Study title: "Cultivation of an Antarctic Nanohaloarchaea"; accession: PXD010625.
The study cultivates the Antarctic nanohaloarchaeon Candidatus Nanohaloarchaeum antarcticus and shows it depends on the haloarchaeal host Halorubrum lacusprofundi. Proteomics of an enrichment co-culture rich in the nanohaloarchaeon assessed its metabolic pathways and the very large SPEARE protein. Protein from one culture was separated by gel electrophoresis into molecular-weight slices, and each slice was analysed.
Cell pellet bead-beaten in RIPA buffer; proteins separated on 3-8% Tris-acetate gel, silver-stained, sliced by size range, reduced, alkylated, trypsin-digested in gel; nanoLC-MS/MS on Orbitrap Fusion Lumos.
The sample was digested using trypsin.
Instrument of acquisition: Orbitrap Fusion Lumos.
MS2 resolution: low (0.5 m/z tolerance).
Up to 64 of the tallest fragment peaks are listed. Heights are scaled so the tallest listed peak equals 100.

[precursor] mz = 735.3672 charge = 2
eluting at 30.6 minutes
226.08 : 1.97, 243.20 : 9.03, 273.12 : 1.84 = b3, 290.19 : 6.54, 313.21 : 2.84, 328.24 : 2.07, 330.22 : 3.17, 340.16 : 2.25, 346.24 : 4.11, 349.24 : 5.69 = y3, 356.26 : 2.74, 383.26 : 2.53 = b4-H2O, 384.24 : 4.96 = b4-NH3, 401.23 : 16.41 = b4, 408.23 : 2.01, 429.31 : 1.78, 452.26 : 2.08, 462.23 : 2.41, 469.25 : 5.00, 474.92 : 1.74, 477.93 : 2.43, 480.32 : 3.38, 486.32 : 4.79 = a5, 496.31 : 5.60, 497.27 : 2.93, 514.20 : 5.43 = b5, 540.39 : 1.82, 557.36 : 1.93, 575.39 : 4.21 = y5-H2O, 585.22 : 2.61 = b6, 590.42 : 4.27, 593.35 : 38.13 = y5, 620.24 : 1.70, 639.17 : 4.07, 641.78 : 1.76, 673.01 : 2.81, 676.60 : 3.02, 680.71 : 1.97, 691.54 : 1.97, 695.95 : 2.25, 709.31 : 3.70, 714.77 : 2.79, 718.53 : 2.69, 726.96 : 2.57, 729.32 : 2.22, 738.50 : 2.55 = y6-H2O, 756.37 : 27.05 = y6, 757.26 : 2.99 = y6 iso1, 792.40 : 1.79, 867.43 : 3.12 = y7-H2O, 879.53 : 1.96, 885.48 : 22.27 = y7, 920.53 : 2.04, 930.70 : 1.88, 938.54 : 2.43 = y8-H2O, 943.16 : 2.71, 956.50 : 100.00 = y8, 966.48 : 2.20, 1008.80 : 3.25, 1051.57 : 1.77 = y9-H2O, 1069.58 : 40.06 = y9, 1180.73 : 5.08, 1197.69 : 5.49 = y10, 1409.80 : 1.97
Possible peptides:
1) ASNQIAEYPFTTK, very high
PTMs: none; Formula: C66H100N16O22; Mass error: +0.0 ppm; Cleavages seen: 7 of 12; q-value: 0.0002; Measured neutral mass: 1468.720 Da; Stretches of unproven order: A1-N3, P9-F10, T11-K13